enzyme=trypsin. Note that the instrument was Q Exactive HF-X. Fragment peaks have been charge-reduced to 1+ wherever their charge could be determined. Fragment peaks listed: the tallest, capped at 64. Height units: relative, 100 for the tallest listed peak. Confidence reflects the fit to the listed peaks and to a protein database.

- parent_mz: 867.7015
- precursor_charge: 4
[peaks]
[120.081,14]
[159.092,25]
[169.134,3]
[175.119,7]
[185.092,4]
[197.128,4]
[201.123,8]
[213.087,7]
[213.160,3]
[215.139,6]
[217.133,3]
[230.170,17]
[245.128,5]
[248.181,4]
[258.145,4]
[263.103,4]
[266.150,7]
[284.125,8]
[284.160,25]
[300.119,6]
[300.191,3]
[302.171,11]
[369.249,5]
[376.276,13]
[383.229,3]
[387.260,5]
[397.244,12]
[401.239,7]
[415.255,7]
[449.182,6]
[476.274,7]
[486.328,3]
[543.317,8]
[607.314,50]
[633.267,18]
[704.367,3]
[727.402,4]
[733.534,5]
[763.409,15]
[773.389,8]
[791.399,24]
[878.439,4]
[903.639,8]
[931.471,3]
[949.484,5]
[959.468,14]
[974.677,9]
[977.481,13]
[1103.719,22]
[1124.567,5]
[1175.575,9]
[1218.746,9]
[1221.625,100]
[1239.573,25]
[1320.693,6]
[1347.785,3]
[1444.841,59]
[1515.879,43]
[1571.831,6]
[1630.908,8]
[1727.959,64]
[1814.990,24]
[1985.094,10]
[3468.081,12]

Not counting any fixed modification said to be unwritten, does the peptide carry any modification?
Yes. Reportable: a TMT 6/10/11-plex tag on the N-terminus, oxidation on M1, a TMT 6/10/11-plex tag on K24 and a TMT 6/10/11-plex tag on K25.

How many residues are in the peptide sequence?
Length: 25 residues.

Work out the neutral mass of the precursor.
3466.777 Da, obtained as 4 × (m/z − 1.00728).

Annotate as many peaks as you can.
- Imm-F, 120.081
- Imm-W, 159.092
- int. PS, 185.092
- int. LS, 201.123
- int. PD, 213.087
- whole tag, 230.170
- int. GLS, 258.145
- int. FD, 263.103
- int. PDA, 284.125
- int. SPD, 300.119
- y1+, 376.276
- int. WFD, 449.182
- b2+, 476.274
- b3-CH4SO+, 543.317
- b3+, 607.314
- int. PSWFD, 633.267
- b4+, 704.367
- b5-CH4SO+, 727.402
- y2+, 733.534
- a5+, 763.409
- b5-H2O+, 773.389
- b5+, 791.399
- y4+, 903.639
- a6+, 949.484
- b6-H2O+, 959.468
- y5+, 974.677
- b6+, 977.481
- y6+, 1103.719
- b8-CH4SO+, 1175.575
- y7+, 1218.746
- b8+, 1239.573
- y8+, 1347.785
- y9+, 1444.841
- y10+, 1515.879
- y11+, 1630.908
- y12+, 1727.959
- y13+, 1814.990
- y15+, 1985.094

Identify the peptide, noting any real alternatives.
(+229.16)-M(+15.99)VMPSWFDLMGLSPDAPEDEAGIK(+229.16)K(+229.16)
Probability: 95%